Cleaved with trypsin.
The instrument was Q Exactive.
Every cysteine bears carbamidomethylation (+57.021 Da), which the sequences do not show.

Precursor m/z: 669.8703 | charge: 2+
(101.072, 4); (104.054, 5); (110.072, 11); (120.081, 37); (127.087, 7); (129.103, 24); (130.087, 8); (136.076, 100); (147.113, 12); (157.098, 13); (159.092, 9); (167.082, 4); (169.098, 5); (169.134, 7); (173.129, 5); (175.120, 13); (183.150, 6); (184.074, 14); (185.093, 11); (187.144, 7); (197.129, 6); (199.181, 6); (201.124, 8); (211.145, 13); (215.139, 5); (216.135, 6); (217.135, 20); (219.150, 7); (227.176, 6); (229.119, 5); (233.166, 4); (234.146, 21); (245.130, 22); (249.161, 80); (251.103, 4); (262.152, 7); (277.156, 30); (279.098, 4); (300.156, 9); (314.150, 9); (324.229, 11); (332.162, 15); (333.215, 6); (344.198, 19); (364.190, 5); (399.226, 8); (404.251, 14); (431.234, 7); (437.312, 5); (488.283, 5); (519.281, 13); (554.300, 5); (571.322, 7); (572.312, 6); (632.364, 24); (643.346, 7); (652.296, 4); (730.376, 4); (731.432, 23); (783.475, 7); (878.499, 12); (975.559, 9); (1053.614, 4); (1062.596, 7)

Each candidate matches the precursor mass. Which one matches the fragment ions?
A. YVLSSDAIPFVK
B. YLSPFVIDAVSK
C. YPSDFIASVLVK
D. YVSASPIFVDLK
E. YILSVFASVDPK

B, peptide YLSPFVIDAVSK.

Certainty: 99%
Annotated peaks: 120.081 imm. F; 129.103 y1-H2O; 130.087 y1-NH3; 136.076 imm. Y; 147.113 y1; 157.098 internal-SP-CO; 167.082 internal-SP-H2O; 173.129 internal-LS-CO; 185.093 internal-SP; 201.124 internal-LS; 216.135 y2-H2O; 217.135 internal-PF-CO; 229.119 internal-ID; 234.146 y2; 245.130 internal-PF; 249.161 a2; 277.156 b2; 300.156 internal-IDA; 314.150 internal-SPF-H2O; 332.162 internal-SPF; 333.215 y3; 344.198 internal-PFV; 364.190 b3; 399.226 internal-VIDA; 404.251 y4; 431.234 y8-NH3^2; 488.283 y9^2; 519.281 y5; 572.312 internal-PFVID; 632.364 y6; 643.346 internal-PFVIDA; 731.432 y7; 878.499 y8; 975.559 y9; 1062.596 y10